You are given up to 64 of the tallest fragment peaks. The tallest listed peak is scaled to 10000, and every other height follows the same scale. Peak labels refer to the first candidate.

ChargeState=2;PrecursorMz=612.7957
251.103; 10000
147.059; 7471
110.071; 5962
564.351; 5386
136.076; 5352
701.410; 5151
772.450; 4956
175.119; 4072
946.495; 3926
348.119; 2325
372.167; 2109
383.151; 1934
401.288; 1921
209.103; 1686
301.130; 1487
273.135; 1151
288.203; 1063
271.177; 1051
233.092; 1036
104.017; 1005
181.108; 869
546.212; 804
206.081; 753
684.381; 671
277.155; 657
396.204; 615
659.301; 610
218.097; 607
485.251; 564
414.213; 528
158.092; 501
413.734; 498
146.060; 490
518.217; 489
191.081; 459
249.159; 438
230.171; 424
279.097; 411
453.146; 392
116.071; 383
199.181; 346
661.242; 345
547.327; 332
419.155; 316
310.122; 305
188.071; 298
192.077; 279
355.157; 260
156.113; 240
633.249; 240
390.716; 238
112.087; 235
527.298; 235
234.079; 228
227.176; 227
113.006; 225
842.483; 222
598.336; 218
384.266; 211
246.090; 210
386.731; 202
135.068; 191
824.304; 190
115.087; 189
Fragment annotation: 175.119 y1 +R | 288.203 y2 +I | 401.288 y3 +L | 564.351 y4 +Y | 701.410 y5 +H | 772.450 y6 +A | 386.731 y6++ | 946.495 y7 +C(+71.04) | 279.097 b2 +DY | 453.146 b3 +C(+71.04) | 661.242 b5 +AH | 824.304 b6 +Y | 158.092 y1-NH3 | 271.177 y2-NH3 | 547.327 y4-NH3 | 684.381 y5-NH3 | 251.103 a2 | 633.249 a5 | 181.108 AH-CO internal | 199.181 LI-CO internal | 209.103 AH internal | 218.097 C(+71.04)A-CO internal | 227.176 LI internal | 246.090 C(+71.04)A internal | 249.159 YL-CO internal | 273.135 HY-CO internal | 277.155 YL internal | 301.130 HY internal | 372.167 AHY internal | 383.151 C(+71.04)AH internal | 414.213 HYL internal | 485.251 AHYL internal | 527.298 HYLI internal | 546.212 YC(+71.04)AH internal | 110.071 imm(H) | 112.087 imm(R-NH3) | 136.076 imm(Y)
What it could be: {"DYC(+71.04)AHYLIR": "secure"}
Mods: propionamide on C3; Elemental formula: C55H81N15O15S; Calculated monoisotopic mass: 1223.5757 Da; Error: +0.9 ppm; Bond coverage: 7 of 8; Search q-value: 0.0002; Taxon: Mus musculus; Stretches of unproven order: D1-Y2

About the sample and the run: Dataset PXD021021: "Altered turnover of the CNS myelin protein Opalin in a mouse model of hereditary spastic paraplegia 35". Sample from Mus musculus. The sample: material: brain myelin; mixed conditions: wild type and FA2H knockout at 6, 13 and 17 months. Protein cleavage by trypsin. Instrument of acquisition: LTQ Orbitrap Velos. Peaks come from MaxQuant's processed lists, in which most multiply charged fragments are given as 1+.